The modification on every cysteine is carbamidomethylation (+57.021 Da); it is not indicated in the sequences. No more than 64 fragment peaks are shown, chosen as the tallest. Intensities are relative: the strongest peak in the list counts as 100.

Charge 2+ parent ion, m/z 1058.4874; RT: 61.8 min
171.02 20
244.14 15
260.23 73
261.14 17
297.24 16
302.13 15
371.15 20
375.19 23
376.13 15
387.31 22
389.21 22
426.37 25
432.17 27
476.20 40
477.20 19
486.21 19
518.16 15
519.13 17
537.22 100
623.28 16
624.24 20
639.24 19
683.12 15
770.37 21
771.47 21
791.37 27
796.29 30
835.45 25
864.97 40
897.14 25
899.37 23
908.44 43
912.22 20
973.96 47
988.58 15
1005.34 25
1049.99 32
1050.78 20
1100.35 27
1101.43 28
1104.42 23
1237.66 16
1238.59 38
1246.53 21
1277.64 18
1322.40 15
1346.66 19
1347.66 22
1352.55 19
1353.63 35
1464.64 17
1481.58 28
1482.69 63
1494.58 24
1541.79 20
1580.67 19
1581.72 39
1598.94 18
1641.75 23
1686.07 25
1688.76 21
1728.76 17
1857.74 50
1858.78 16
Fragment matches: 260.23 = y2 +LK; 375.19 = y3 +D; 476.20 = y4 +T; 623.28 = y5 +F; 770.37 = y6 +F; 899.37 = y7 +E; 1100.35 = y9 +SN; 1237.66 = y10 +H; 1352.55 = y11 +D; 1481.58 = y12 +E; 1580.67 = y13 +V; 171.02 = b2 +GL; 302.13 = b3 +M; 389.21 = b4 +S; 1346.66 = b12; 1464.64 = y12-NH3; 371.15 = b4-H2O; 518.16 = b5-H2O
Best match: GLMSFVEDHSNEFFTDLK
Match probability: 0.99
Chemical formula: C95H138N22O31S | Monoisotopic mass: 2114.9619 Da | Precursor error: -0.8 ppm | Backbone bonds with an ion: 14 of 17 | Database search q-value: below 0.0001 | Protein: Single-strand DNA endonuclease ASTE1 (ASTE1, Q2TB18) | Protein's organism: Homo sapiens | Order not shown by the fragments: G1-L2, S10-N11, L17-K18

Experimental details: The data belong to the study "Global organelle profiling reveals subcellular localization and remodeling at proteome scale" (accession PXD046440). Species in the dataset: Homo sapiens and Human coronavirus OC43. Sample details: strain: HEK293; material: cells. Proteins were cut into peptides with trypsin. The peptide ions were fragmented by HCD; the mass spectrometer was Orbitrap Fusion Lumos. Expect fragment mass errors of up to 0.5 m/z.